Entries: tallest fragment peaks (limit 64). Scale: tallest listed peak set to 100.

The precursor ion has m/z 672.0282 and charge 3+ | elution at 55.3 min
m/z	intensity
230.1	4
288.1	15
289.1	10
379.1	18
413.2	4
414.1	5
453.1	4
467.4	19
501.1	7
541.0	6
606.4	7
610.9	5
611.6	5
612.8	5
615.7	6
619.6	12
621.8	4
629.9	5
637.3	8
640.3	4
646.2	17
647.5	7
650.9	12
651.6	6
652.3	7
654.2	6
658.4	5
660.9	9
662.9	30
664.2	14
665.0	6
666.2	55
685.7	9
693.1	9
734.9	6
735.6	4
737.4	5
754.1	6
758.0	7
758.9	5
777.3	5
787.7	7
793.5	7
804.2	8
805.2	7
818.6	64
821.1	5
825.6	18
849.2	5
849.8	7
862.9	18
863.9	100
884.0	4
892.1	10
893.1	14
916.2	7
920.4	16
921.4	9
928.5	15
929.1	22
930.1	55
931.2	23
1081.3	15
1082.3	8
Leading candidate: [TMT6plex]-SLAYLRPYQGQEFGR
ID confidence: 0.99
Not ruled out: none
PTMs: a TMT 6/10/11-plex tag on the N-terminus
Elemental formula: C89[13C]4H141N24[15N]O25
Monoisotopic mass: 2013.0635 Da
Precursor mass error: -0.4 ppm
Matched intensity: 35%
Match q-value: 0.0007
Protein match: Neuroblastoma amplified sequence (Nbas, E9Q411)
Location: 1438-1452
Residues whose order the peaks leave open: L2-A3, P7-Y8, G10-E12
Fragment assignments: 379.1 -> y3, 467.4 -> b6^2, 501.1 -> b3, 541.0 -> y9^2, 619.6 -> y10^2, 646.2 -> b4-H2O, 664.2 -> b4, 666.2 -> parent-H2O^3, 693.1 -> y6, 777.3 -> b5, 804.2 -> y7-NH3, 818.6 -> b12^2, 821.1 -> y7, 849.2 -> y14^2, 892.1 -> b13^2, 920.4 -> b14^2, 1081.3 -> y9, 1082.3 -> y9+i

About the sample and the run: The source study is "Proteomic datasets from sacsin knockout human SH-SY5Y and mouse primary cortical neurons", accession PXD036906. Organism: Mus musculus. Enzyme used for proteolysis: trypsin. Frag. method: CID. Expect fragment mass errors of up to 0.5 m/z.